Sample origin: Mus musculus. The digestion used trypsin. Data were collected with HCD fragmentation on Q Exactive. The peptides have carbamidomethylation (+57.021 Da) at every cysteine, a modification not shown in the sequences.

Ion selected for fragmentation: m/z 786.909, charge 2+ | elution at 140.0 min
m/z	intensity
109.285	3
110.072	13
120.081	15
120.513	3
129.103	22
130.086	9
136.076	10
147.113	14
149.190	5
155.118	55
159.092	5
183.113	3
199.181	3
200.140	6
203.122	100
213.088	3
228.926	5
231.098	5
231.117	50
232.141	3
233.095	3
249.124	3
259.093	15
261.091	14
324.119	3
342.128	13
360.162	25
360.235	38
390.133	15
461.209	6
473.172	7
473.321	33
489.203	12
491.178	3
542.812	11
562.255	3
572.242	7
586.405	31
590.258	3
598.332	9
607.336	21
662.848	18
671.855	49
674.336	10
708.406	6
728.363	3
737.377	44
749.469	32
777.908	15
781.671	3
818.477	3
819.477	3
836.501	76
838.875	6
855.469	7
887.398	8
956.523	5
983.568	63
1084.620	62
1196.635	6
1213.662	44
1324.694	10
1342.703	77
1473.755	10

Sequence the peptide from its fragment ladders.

The precursor ion (m/z 786.909, charge 2+) has a neutral mass of 1571.803 Da.

The y-ion series, read from the C-terminus, with a start of 19.018 (water plus a proton):
y1 147.113: +128.095 = K
y3 360.235: +213.122 = perhaps G + R, or N + V (order unknown)
y4 473.321: +113.086 = L/I
y5 586.405: +113.084 = L/I
y6 749.469: +163.064 = Y
y7 836.501: +87.032 = S
y8 983.568: +147.067 = F
y9 1084.620: +101.052 = T
y10 1213.662: +129.042 = E
y11 1342.703: +129.041 = E
y12 1473.755: +131.052 = M
The gap from the last y ion to the whole peptide (MH+) is 99.06, which corresponds to V

For the b series, read from the N-terminus and start from a proton (1.007):
b2 231.117: +230.110 = perhaps E + T, or M + V (order unknown)
b3 360.162: +129.045 = E
b4 489.203: +129.041 = E

That gives VMEETFSYLL<gap 213.122>K; these steps do not settle the rest. Any L could be I.

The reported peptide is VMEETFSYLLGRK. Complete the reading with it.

213.122 Da is GR, whose residues add up to 213.123.
Total: 1571.802 Da calculated, 1571.803 Da from the precursor.

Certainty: 99%
Peak labels: imm(F) at 120.081, y1-H2O at 129.103, y1-NH3 at 130.086, imm(Y) at 136.076, y1 at 147.113, a2 at 203.122, int. ET-H2O at 213.088, int. ET at 231.098, b2 at 231.117, int. ME-CO at 233.095, int. TF at 249.124, int. EE at 259.093, int. ME at 261.091, b3 at 360.162, y3 at 360.235, int. MEE at 390.133, a4 at 461.209, y4 at 473.321, b4 at 489.203, int. MEET at 491.178, y9(2+) at 542.812, b5-H2O at 572.242, y5 at 586.405, y10-H2O(2+) at 598.332, y10(2+) at 607.336, y11-H2O(2+) at 662.848, y11(2+) at 671.855, y12(2+) at 737.377, y6 at 749.469, p-H2O(2+) at 777.908, y7-NH3 at 819.477, y7 at 836.501, y8 at 983.568, y9 at 1084.620, y10-NH3 at 1196.635, y10 at 1213.662, y11-H2O at 1324.694, y11 at 1342.703, y12 at 1473.755